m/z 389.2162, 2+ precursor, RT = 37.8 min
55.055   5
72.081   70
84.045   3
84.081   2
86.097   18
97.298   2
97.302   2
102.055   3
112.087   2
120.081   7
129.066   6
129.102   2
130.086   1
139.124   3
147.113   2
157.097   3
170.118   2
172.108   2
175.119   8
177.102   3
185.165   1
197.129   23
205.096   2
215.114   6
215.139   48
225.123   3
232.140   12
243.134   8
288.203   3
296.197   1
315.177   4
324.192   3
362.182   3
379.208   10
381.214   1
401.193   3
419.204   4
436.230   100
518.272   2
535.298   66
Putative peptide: EIVGFGR (prob. 99%)
Theoretical neutral mass: 776.4181 Da; Precursor error: -0.3 ppm; Intensity explained: 86%; Bond coverage: 5 of 6; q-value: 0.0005; Protein match: Cytochrome-c oxidase (G4VS06); Position in protein: 45-51; Residues the ladder does not order: E1-I2
Peak labels: V immonium at 72.081, E-H2O immonium at 84.045, L/I immonium at 86.097, a1 at 102.055, R-NH3 immonium at 112.087, F immonium at 120.081, int. VG-CO at 129.102, int. VG at 157.097, y1 at 175.119, int. GF-CO at 177.102, int. GF at 205.096, y2-NH3 at 215.114, a2 at 215.139, b2-H2O at 225.123, y2 at 232.140, b2 at 243.134, b3-H2O at 324.192, y3-NH3 at 362.182, y3 at 379.208, b4-H2O at 381.214, y4-NH3 at 419.204, y4 at 436.230, y5-NH3 at 518.272, y5 at 535.298

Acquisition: The sample was taken from Schistosoma mansoni. Recorded for this sample: material: esophageal fragment; time: adult, 45 days after mouse infection. Enzyme used for proteolysis: trypsin.